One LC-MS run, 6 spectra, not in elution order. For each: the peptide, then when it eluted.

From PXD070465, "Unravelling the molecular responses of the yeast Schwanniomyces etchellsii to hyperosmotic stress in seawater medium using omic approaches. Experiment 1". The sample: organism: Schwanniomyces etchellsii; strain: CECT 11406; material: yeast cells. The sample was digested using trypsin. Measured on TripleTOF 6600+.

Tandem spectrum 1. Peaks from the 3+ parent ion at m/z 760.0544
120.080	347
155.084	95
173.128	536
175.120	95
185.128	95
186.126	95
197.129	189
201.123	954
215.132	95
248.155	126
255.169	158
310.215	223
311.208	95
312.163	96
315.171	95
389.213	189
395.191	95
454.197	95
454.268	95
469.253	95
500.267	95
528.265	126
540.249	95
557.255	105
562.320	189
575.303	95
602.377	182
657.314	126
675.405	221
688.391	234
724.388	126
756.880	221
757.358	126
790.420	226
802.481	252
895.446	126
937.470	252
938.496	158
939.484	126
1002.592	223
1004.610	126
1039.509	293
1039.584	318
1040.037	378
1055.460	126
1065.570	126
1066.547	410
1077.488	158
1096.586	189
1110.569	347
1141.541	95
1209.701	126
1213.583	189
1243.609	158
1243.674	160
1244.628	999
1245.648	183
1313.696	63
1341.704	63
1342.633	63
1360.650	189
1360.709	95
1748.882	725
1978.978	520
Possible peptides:
  SLVTEPYKFFEFDINTVTK	very likely
Peak assignments: 120.080 -> F immonium, 173.128 -> a2, 201.123 -> b2, 469.253 -> y8(2+), 562.320 -> y5, 675.405 -> y6, 790.420 -> y7, 939.484 -> y15(2+), 1039.509 -> y17(2+), 1065.570 -> b9, 1066.547 -> y9, 1748.882 -> y14, 1978.978 -> y16
Elution time: 34.8 minutes

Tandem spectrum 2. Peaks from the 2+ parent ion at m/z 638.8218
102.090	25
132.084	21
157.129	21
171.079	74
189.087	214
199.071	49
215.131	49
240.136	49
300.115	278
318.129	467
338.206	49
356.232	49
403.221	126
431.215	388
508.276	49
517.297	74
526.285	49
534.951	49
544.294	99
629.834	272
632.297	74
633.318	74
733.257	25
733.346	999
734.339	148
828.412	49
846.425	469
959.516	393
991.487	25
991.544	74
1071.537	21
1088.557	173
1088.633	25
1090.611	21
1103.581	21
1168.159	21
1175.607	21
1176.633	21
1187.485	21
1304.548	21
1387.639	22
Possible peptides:
  TSELITDNVER	near certain
Peak assignments: 171.079 -> b2-H2O, 189.087 -> b2, 300.115 -> b3-H2O, 318.129 -> b3, 403.221 -> a4, 431.215 -> b4, 526.285 -> b5-H2O, 544.294 -> b5, 632.297 -> y5, 733.346 -> y6, 828.412 -> y7-H2O, 846.425 -> y7, 959.516 -> y8, 1071.537 -> y9-NH3, 1088.557 -> y9, 1175.607 -> y10
Elution time: 14.1 minutes

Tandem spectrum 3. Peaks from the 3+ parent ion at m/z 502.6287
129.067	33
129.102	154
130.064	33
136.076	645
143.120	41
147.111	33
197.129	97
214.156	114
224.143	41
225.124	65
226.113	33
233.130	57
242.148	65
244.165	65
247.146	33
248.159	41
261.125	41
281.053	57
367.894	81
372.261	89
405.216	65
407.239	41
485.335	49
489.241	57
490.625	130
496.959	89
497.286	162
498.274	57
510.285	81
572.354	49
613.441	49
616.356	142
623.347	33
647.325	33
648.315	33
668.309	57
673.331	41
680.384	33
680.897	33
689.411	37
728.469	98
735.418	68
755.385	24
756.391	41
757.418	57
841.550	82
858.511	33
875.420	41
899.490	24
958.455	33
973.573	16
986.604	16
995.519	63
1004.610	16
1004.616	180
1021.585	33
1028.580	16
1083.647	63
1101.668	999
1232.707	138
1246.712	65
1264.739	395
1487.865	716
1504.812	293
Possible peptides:
  QLYPYIDKIKPK	near certain
Peak assignments: 129.102 -> y1-H2O, 136.076 -> Y immonium, 147.111 -> y1, 214.156 -> a2, 224.143 -> b2-H2O, 225.124 -> b2-NH3, 233.130 -> YP-CO internal, 242.148 -> b2, 244.165 -> y2, 261.125 -> YP internal, 367.894 -> y9(3+), 372.261 -> y3, 405.216 -> b3, 496.959 -> precursor-NH3(3+), 613.441 -> y5, 623.347 -> b10-NH3(2+), 647.325 -> b5-H2O, 648.315 -> b5-NH3, 680.384 -> b11(2+), 680.897 -> y11-NH3(2+), 689.411 -> y11(2+), 728.469 -> y6, 841.550 -> y7, 875.420 -> b7-H2O, 986.604 -> y8-H2O, 1004.616 -> y8, 1083.647 -> y9-H2O, 1101.668 -> y9, 1246.712 -> y10-H2O, 1264.739 -> y10
Elution time: 16.7 minutes

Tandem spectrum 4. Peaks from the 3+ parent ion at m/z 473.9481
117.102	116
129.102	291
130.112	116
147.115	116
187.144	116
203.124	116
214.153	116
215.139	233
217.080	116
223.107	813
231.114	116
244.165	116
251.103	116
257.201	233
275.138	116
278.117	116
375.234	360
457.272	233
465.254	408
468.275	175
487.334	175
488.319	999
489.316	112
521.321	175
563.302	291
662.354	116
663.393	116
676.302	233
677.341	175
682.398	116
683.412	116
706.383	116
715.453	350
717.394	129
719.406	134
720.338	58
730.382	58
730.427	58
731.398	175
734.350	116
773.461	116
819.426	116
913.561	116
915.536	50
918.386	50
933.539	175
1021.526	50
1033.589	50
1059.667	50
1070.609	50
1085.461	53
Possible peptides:
  SYKKPTGGIITVR	near certain
Peak assignments: 223.107 -> a2, 251.103 -> b2, 375.234 -> y3, 457.272 -> y9(2+), 468.275 -> precursor-NH3(3+), 488.319 -> y4, 521.321 -> y10(2+), 715.453 -> y7, 819.426 -> b8, 913.561 -> y9
Elution time: 9.4 minutes

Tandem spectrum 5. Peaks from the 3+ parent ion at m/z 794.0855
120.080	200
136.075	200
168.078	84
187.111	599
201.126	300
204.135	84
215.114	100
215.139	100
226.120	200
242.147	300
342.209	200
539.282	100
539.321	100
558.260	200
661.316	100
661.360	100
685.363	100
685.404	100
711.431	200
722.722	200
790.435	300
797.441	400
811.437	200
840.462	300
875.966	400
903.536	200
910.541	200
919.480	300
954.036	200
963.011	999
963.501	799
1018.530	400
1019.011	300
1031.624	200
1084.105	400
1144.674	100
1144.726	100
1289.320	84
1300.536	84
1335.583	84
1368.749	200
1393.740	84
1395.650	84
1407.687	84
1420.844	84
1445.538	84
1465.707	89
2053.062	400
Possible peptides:
  DVIQSSASGDEFLKLPEIYIR	near certain
Peak assignments: 120.080 -> F immonium, 136.075 -> Y immonium, 187.111 -> a2, 722.722 -> y19(3+), 790.435 -> y6, 840.462 -> y14(2+), 875.966 -> y15(2+), 903.536 -> y7, 919.480 -> y16(2+), 963.011 -> y17(2+), 1018.530 -> y18-NH3(2+), 1031.624 -> y8, 1144.726 -> y9, 1420.844 -> y11, 2053.062 -> y18
Elution time: 33.9 minutes

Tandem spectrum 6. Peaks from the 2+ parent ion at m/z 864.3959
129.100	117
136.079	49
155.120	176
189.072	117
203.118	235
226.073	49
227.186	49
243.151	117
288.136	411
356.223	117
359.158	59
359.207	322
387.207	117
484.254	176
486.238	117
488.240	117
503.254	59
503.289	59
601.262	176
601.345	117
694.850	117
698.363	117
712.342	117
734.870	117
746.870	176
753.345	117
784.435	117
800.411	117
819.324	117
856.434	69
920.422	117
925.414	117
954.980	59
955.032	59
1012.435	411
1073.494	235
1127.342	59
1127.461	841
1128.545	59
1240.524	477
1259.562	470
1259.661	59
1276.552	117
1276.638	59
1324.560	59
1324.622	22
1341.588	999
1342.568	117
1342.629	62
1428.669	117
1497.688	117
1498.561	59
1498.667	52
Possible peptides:
  VMGVTIDSGDSYGQGNK	near certain
Peak assignments: 136.079 -> Y immonium, 203.118 -> a2, 288.136 -> b3, 387.207 -> b4, 486.238 -> y5-NH3, 503.254 -> y5, 601.345 -> b6, 698.363 -> b7-H2O, 753.345 -> y7, 925.414 -> y9, 1012.435 -> y10, 1127.461 -> y11, 1240.524 -> y12, 1324.560 -> y13-NH3, 1341.588 -> y13, 1497.688 -> y15
Elution time: 16.9 minutes